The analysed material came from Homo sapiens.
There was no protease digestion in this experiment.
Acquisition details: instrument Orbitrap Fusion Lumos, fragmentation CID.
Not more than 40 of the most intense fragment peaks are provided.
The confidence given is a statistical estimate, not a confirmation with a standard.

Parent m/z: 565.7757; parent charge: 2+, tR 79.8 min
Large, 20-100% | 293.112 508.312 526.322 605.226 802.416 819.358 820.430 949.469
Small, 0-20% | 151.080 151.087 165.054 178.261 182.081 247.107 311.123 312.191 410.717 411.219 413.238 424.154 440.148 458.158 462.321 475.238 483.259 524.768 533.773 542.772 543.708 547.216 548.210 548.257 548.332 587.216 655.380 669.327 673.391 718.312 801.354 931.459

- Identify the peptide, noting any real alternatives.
  TPITIFM(+15.99)EY, strong

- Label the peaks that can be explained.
  b8 at 949.469; y4 at 605.226; b5 at 526.322; b7 at 820.430; y2-H2O at 293.112; y6 at 819.358; b7-H2O at 802.416; b5-H2O at 508.312; b6 at 673.391; y3 at 458.158; b3 at 312.191; y2 at 311.123; y1 at 182.081; parent-CH4SO^2+ at 533.773; y4-H2O at 587.216; b8-H2O at 931.459; int FM(+15.99)E at 424.154; b6-H2O at 655.380; y3-H2O at 440.148; b4 at 413.238; y5 at 718.312; y6-H2O at 801.354

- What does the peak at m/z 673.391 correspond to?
  m/z 673.391, ion b6, the first 6 residues (TPITIF), charge 1+.

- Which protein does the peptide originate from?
  Integrin alpha-V (ITGAV, P06756), residues 583 to 591.

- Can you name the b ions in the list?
  b3, b4, b5, b6, b7 and b8.